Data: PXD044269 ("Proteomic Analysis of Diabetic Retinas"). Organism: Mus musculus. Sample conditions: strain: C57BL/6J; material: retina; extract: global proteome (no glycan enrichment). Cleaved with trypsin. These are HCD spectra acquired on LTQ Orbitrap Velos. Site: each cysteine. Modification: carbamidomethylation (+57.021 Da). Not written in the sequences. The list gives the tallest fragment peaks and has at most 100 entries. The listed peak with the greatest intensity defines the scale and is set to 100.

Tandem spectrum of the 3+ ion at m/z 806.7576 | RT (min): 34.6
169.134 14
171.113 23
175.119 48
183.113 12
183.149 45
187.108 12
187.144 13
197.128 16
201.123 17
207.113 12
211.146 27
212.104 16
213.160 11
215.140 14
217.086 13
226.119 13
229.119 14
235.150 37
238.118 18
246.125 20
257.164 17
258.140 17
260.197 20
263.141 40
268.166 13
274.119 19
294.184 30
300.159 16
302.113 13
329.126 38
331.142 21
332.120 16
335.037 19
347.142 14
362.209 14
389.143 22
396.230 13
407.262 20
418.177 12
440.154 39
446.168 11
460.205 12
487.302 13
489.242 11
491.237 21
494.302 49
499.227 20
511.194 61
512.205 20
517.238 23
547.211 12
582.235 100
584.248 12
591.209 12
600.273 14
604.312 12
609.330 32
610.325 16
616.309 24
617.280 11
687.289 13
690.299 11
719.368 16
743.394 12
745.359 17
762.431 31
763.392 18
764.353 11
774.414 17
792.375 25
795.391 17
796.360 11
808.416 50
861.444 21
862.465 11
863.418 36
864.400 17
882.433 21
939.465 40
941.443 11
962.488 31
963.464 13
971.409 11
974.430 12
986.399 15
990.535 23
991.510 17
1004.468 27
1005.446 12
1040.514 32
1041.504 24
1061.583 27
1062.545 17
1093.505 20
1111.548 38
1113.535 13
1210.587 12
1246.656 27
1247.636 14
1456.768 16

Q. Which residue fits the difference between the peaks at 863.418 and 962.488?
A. Gap: 99.070 | Match: valine (V) | Residue mass: 99.068

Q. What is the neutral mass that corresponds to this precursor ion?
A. With 1.00728 as the proton mass, (m/z − 1.00728) × 3 = 2417.251 Da.

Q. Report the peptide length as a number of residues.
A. A total of 22 residues.

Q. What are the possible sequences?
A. [Acetyl]-MEHAAPLAVPLGQAEVFQALQR - very strong

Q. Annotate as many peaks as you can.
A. 175.12: y1, 268.17: int. AVP, 300.16: int. AEV, 331.14: b6-H2O++, 440.15: b3, 487.30: y4, 511.19: b4, 582.24: b5, 762.43: y6, 792.38: b7, 863.42: b8, 962.49: b9, 990.54: y8, 1041.50: b10-H2O, 1061.58: y9, 1246.66: y11, 1456.77: y13
Looks chimeric with: VSCLGVTDDGMAVATGSWDSFLK (3+), giving 187.11: b2, 260.20: y2, 609.33: y5, 882.43: y7, 939.47: y8, 1040.51: y9, 1111.55: y10